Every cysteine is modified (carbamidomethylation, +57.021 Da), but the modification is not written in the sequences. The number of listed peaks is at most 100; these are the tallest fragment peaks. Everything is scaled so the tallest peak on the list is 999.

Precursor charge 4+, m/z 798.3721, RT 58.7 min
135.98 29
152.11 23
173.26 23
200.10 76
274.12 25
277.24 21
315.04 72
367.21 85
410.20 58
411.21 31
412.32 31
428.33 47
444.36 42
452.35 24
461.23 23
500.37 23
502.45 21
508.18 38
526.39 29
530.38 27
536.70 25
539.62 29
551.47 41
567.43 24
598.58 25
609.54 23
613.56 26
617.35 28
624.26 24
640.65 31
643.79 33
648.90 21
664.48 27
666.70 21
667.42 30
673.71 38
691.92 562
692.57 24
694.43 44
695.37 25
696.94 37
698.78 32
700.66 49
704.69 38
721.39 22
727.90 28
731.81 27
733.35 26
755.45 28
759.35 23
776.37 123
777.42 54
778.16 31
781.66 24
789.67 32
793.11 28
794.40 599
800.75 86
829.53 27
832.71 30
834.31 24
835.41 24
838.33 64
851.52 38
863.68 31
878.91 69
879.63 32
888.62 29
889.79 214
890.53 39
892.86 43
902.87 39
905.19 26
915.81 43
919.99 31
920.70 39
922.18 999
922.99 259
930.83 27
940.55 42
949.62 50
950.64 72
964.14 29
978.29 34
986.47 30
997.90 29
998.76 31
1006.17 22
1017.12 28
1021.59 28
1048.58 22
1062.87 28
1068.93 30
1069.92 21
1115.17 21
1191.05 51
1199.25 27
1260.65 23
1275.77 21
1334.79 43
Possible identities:
1) QADLPPGDAPEGHEILTGGTRDDDAWTEAR (confidence 99%)
PTMs: none; Theoretical neutral mass: 3189.4599 Da; Precursor mass error: -0.2 ppm; Backbone bonds with an ion: 6 of 29; Observed mass: 3189.459 Da
Fragment matches: y26^3 922.18, b8 794.40, y25^3 889.79, y6^2 367.21, b2 200.10, b3 315.04, b4 428.33, y6 733.35

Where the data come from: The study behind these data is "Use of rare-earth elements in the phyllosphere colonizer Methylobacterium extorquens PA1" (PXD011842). Sample species: Methylorubrum extorquens PA1. Sample details: strain: PA1; material: bacterial cells. Digestion: trypsin. Instrument: Orbitrap Fusion (fragmentation by HCD). Fragment tolerance: 0.5 m/z.